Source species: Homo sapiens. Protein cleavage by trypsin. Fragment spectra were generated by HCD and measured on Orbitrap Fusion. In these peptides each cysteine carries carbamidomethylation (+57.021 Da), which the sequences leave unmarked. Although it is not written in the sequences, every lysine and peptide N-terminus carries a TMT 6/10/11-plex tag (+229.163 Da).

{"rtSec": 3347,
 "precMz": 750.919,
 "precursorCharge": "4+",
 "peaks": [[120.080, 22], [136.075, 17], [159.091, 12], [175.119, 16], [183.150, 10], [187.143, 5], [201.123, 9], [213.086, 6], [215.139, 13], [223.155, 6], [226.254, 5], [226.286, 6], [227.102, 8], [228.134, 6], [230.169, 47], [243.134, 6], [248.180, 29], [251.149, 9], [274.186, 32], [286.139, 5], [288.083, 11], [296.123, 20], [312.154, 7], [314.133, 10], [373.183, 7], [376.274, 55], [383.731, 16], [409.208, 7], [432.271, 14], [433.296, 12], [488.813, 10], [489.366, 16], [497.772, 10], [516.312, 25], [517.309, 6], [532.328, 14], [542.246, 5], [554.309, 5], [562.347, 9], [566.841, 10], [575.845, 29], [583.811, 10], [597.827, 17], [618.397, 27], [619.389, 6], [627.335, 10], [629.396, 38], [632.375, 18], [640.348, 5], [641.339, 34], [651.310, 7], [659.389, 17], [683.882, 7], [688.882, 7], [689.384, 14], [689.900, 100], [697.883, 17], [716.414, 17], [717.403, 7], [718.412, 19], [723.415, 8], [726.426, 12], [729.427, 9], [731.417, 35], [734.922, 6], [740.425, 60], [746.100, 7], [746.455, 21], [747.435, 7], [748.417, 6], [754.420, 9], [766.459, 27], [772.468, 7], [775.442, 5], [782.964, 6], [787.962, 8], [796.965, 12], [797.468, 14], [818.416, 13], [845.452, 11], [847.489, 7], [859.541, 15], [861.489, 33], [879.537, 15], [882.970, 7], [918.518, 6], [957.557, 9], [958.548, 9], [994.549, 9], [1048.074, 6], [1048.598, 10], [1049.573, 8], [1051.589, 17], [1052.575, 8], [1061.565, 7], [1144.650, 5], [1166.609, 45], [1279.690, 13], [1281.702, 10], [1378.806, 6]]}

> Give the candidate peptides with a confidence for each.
{"FKELSSIDTLEIN[Deamidated]GDIHLLEVR": "98%"}

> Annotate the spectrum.
120.080: Imm-F | 175.119: y1 | 187.143: TL-CO internal | 201.123: LS internal | 215.139: TL internal | 223.155: IH-CO internal | 230.169: whole tag | 243.134: EL internal | 251.149: IH internal | 274.186: y2 | 286.139: IN[Deamidated]G internal | 288.083: N[Deamidated]GD internal | 383.731: y6^2 | 432.271: b3^2 | 488.813: b4^2 | 516.312: y4 | 532.328: b5^2 | 566.841: b6-H2O^2 | 575.845: b6^2 | 583.811: y10^2 | 629.396: y5 | 640.348: y11^2 | 689.900: b8^2 | 731.417: b9-H2O^2 | 740.425: b9^2 | 766.459: y6 | 787.962: b10-H2O^2 | 796.965: b10^2 | 797.468: b10^2 isotope | 861.489: b11^2 | 879.537: y7 | 1051.589: y9 | 1061.565: b15^2 | 1166.609: y10 | 1279.690: y11 | 1378.806: b8

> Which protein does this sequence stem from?
Galectin-8 (LGALS8, O00214), residues 294 to 315.